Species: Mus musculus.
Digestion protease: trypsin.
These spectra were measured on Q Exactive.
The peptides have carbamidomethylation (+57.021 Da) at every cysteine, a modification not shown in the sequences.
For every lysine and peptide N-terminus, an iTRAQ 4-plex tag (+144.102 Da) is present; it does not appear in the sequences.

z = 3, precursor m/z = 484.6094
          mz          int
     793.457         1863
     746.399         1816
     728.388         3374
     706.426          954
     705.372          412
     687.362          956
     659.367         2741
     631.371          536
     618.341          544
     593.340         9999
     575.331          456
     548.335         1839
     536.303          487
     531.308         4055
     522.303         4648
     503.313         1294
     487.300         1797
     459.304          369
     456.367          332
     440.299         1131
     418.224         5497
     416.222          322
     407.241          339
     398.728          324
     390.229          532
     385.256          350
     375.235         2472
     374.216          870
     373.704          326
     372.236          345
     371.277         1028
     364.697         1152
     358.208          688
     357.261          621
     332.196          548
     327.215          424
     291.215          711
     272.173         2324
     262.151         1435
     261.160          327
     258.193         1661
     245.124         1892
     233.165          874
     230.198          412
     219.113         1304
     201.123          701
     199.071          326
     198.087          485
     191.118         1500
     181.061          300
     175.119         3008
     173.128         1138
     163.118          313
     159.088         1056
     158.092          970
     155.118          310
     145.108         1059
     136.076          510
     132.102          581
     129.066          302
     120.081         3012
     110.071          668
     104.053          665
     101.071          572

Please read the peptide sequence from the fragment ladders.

Since the precursor at m/z 484.6094 has charge 3+, its neutral mass is 1450.806 Da.

y ions: C-terminus first, starting mass water plus a proton (19.018):
y1 175.119: +156.101 = R
y2 262.151: +87.032 = S
y3 375.235: +113.084 = L/I
y4 522.303: +147.068 = F
y5 593.340: +71.037 = A
y6 706.426: +113.086 = L/I
y7 793.457: +87.031 = S
From the final y ion to the full peptide (MH+): 658.36 = an unread stretch

b ions: N-terminus first, starting mass one proton (1.007):
b1 258.193: +257.186 = L/I with the terminal +144.10
b2 418.224: +160.031 = C(+57.02)
b3 531.308: +113.084 = L/I
b4 659.367: +128.059 = Q
b5 746.399: +87.032 = S

The match is the peptide LCLQSIAFISR. Its calculated mass is 1450.809 Da. The mass differences alone cannot distinguish L from I.

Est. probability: 99%
Fragment matches: {"y1": 175.119, "y2": 262.151, "y3": 375.235, "y4": 522.303, "y5": 593.340, "y6": 706.426, "y7": 793.457, "b1": 258.193, "b2": 418.224, "b3": 531.308, "b4": 659.367, "b5": 746.399, "y1-NH3": 158.092, "y2-NH3": 245.124, "y3-NH3": 358.208, "y5-H2O": 575.331, "b5-H2O": 728.388, "a1": 230.198, "a2": 390.229, "a3": 503.313, "a4": 631.371, "int SI-CO": 173.128, "int AF-CO": 191.118, "int SI": 201.123, "int AF": 219.113, "int FI-CO": 233.165, "int FI": 261.160, "int IAF": 332.196, "imm. Q": 101.071, "imm. F": 120.081, "tag ion": 145.108}